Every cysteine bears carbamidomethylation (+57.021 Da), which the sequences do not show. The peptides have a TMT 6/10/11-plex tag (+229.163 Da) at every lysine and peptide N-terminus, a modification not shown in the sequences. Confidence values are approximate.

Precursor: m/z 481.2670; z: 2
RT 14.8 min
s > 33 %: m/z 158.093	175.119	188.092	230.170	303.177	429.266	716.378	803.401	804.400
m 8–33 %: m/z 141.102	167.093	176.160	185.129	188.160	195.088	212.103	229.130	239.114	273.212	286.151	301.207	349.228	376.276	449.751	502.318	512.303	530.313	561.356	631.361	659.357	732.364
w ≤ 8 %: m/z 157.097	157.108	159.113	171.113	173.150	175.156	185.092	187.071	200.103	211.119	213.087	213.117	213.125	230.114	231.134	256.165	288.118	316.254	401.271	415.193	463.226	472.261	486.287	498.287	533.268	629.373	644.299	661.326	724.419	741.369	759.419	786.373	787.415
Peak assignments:
* 175.119 = y1 +R
* 303.177 = y3 +GA
* 533.268 = y5 +TE
* 661.326 = y6 +Q
* 301.207 = b1 +A
* 429.266 = b2 +Q
* 530.313 = b3 +T
* 659.357 = b4 +E
* 716.378 = b5 +G
* 787.415 = b6 +A
* 157.108 = y1-H2O
* 158.093 = y1-NH3
* 229.130 = y2-NH3
* 286.151 = y3-NH3
* 415.193 = y4-NH3
* 644.299 = y6-NH3
* 512.303 = b3-H2O
* 273.212 = a1
* 401.271 = a2
* 502.318 = a3
* 631.361 = a4
* 759.419 = a6
* 472.261 = precursor-H2O(2+)
* 187.071 = internal EG
* 212.103 = internal QT-H2O
* 230.114 = internal QT
* 288.118 = internal TEG
* 230.170 = cleaved tag
Top candidate: AQTEGAR
How sure: 99%
Alternatives: -
Elemental formula: C36[13C]4H69N12[15N]O14
Monoisotopic mass: 960.5191 Da
Error: +0.3 ppm
Intensity explained: 59%
Species: Mus musculus
Observed mass: 960.519 Da
Residues the ladder does not order: none

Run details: Source organism: Mus musculus. The sample: material: liver. The digesting enzyme was trypsin. Spectra were acquired on Q Exactive HF.